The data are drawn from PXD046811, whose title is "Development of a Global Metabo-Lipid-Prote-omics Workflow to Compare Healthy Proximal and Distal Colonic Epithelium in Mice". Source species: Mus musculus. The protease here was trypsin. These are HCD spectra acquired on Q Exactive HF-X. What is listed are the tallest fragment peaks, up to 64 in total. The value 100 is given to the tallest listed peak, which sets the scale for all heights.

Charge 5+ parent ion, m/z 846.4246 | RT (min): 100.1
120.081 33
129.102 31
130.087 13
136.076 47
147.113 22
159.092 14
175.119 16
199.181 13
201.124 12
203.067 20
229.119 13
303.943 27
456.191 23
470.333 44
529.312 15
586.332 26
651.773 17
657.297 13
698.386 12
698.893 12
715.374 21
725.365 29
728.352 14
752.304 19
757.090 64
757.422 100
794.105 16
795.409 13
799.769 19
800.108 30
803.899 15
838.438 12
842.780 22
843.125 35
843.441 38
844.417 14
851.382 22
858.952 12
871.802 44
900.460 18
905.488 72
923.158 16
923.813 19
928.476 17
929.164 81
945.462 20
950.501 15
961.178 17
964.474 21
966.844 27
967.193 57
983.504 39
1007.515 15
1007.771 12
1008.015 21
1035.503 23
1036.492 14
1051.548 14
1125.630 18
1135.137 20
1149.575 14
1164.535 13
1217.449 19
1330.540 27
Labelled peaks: 757.422 [y19(3+) 13C], 929.164 [y24(3+)], 905.488 [y23(3+)], 757.090 [y19(3+)], 136.076 [immonium Y], 470.333 [y4], 871.802 [y22(3+)], 129.102 [y1-H2O], 800.108 [y20(3+) 13C], 966.844 [y25(3+)], 1330.540 [b11], 842.780 [y21(3+)], 147.113 [y1], 1135.137 [y19(2+)], 203.067 [b2], 1217.449 [b10], 799.769 [y20(3+)], 950.501 [y15-NH3(2+)], 159.092 [immonium W], 130.087 [y1-NH3], 698.893 [y11(2+) 13C], 698.386 [y11(2+)]
Likeliest peptide: SDDNSYDEKYLIATSEQPIAALHRDEWLRPEDLPIK 0.90
Modified residues: none | Theoretical neutral mass: 4227.0760 Da | Precursor mass error: +2.5 ppm | Explained intensity: 48% | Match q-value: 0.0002 | Protein's organism: Mus musculus | Precursor neutral mass: 4227.087 Da | Order taken from the database: S1-D2, D3-Y10, P18-D25, E26-D32, L33-I35